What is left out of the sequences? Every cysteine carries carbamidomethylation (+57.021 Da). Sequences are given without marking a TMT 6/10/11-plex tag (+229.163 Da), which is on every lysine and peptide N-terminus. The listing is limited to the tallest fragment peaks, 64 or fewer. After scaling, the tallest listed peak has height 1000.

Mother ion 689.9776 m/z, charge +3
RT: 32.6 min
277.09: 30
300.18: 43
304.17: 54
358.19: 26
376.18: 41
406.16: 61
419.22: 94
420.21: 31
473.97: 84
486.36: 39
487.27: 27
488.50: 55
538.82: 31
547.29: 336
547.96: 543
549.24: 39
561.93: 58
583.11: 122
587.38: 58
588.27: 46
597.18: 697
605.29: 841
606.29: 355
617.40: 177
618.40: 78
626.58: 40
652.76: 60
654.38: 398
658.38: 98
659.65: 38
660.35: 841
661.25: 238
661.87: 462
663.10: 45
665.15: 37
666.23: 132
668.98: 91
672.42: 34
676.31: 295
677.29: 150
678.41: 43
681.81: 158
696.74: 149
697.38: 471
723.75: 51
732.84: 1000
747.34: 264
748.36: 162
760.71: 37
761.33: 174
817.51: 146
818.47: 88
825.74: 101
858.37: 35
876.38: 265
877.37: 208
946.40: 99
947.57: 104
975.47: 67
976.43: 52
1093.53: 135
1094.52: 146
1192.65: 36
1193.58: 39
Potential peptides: {"QQMAEEM(ox)VEAAGEDER": "99%"}
PTMs: oxidation on M7 | Calculated mass: 2066.9088 Da | Error: +1.1 ppm | Intensity explained: 67% | Bonds covered: 14 of 15 | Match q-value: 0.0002 | Protein: Splicing factor 3B subunit 3 (SF3B3, Q15393) | Location: 817-832 | Species: Homo sapiens | Measured neutral mass: 2066.911 Da
Fragment assignments:
277.09: 30 = unassigned
300.18: 43 = unassigned
304.17: 54 = y2
358.19: 26 = b1
376.18: 41 = unassigned
406.16: 61 = unassigned
419.22: 94 = y3
420.21: 31 = y3 13C
473.97: 84 = b6++
486.36: 39 = b2
487.27: 27 = unassigned
488.50: 55 = y9++
538.82: 31 = unassigned
547.29: 336 = b7++
547.96: 543 = unassigned
549.24: 39 = unassigned
561.93: 58 = y10++
583.11: 122 = unassigned
587.38: 58 = unassigned
588.27: 46 = unassigned
597.18: 697 = b8++
605.29: 841 = y5
606.29: 355 = y5 13C
617.40: 177 = b3
618.40: 78 = b3 13C
626.58: 40 = y11++
652.76: 60 = unassigned
654.38: 398 = unassigned
658.38: 98 = y6-H2O
659.65: 38 = unassigned
660.35: 841 = a4
661.25: 238 = unassigned
661.87: 462 = unassigned
663.10: 45 = unassigned
665.15: 37 = unassigned
666.23: 132 = unassigned
668.98: 91 = unassigned
672.42: 34 = unassigned
676.31: 295 = y6
677.29: 150 = y6 13C
678.41: 43 = unassigned
681.81: 158 = y12-H2O++
696.74: 149 = b10++
697.38: 471 = unassigned
723.75: 51 = unassigned
732.84: 1000 = b11++
747.34: 264 = y7
748.36: 162 = y7 13C
760.71: 37 = unassigned
761.33: 174 = b12++
817.51: 146 = b5
818.47: 88 = b5 13C
825.74: 101 = b13++
858.37: 35 = y8-H2O
876.38: 265 = y8
877.37: 208 = unassigned
946.40: 99 = b6
947.57: 104 = b15++
975.47: 67 = y9
976.43: 52 = y9 13C
1093.53: 135 = b7
1094.52: 146 = unassigned
1192.65: 36 = b8
1193.58: 39 = unassigned

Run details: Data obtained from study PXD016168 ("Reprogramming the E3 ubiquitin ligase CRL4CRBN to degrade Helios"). Taxonomy: Homo sapiens. Conditions of this sample: run type: fraction series; strain: Jurkat; material: cells; health: T-cell acute lymphoblastic leukemia cell line; time: 4 hours; tmt channels: vehicle (DMSO) x3, ALV1 1 µM, ALV2 1 µM; fraction: 9. Digested with trypsin. Run on Orbitrap Fusion Lumos, fragmented with CID. Fragment tolerance: 0.5 m/z.